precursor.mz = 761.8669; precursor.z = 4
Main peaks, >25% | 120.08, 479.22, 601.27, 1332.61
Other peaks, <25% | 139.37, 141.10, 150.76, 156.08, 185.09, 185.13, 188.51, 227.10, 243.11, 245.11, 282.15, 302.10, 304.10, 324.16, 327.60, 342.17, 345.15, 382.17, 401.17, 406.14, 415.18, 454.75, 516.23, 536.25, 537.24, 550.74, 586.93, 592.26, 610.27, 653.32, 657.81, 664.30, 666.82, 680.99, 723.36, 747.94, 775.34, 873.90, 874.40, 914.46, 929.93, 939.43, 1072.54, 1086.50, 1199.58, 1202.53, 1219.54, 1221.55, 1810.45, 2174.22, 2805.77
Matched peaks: 156.08 [y1 +H], 382.17 [y3 +PE], 479.22 [y4 +P], 664.30 [y6 +NA], 939.43 [y8 +FQ], 1086.50 [y9 +F], 1199.58 [y10 +I], 914.46 [y25^3], 304.10 [b2 +(+57.02)-MD], 516.23 [b9^2], 1219.54 [b11 +ST], 610.27 [b11^2], 1332.61 [b12 +I], 666.82 [b12^2], 723.36 [b13^2 +I], 873.90 [b16^2 +ADD], 775.34 [y7-17], 550.74 [b10-18^2], 1202.53 [b11-17], 601.27 [b11-18^2], 657.81 [b12-18^2], 185.13 [internal-IA], 227.10 [internal-PE], 243.11 [internal-QN], 302.10 [internal-ADD], 324.16 [internal-PPE], 401.17 [internal-ADDV], 415.18 [internal-IADD], 537.24 [internal-FFQN], 120.08 [imm(F)]
Match: (+57.02)-MDDGQVRTASTIIADDVIFFQNAPPEH
Confidence in the match: tentative, 40%
Alternatives: MD(+57.02)DGQVRTASTIIADDVIFFQNAPPEH (doubtful, 20%); M(+57.02)DDGQVRTASTIIADDVIFFQNAPPEH (doubtful, 10%); something else (doubtful, 30%)

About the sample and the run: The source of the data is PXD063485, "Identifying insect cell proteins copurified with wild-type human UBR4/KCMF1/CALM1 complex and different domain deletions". The material is from Trichoplusia ni. enzyme=trypsin. MS instrument: Orbitrap Exploris 480 | fragmentation: HCD.